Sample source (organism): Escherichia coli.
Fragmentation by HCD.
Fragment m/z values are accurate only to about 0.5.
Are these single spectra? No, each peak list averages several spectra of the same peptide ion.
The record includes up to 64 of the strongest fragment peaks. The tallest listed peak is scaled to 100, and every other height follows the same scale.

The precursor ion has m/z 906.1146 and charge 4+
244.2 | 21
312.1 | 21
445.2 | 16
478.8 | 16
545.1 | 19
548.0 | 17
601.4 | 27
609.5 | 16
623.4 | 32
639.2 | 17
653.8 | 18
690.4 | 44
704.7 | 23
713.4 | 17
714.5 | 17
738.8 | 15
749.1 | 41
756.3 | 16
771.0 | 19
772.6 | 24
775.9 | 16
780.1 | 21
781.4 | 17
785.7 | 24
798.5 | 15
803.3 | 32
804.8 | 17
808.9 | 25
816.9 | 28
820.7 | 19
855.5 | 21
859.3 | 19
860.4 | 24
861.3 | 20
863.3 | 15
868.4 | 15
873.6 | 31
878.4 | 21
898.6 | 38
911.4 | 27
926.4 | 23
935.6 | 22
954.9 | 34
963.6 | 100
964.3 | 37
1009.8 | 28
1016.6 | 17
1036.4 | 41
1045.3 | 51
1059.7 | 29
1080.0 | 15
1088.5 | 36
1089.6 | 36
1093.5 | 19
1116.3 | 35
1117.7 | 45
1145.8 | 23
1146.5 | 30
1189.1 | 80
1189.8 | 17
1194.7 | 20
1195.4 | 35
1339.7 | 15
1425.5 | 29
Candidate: GGSGGSHGGGSGFGGESGGSYGGGEEASGSGGGYGGGSGKSSHS
Reliability: probable
Alternatives: none
PTMs: none; Formula: C142H205N49O64; Monoisotopic mass: 3620.4293 Da; Bonds covered: 13 of 43
Interpreted peaks:
* 312.1 = y3-18
* 545.1 = y5
* 623.4 = b16(2+)
* 713.4 = y17(2+)
* 749.1 = y18(2+)
* 798.5 = b11
* 803.3 = y9
* 860.4 = y10
* 963.6 = y23(2+)
* 1045.3 = y24(2+)
* 1088.5 = y25(2+)
* 1116.3 = b15
* 1145.8 = y27(2+)
* 1189.1 = y28(2+)
* 1194.7 = y14
* 1425.5 = y17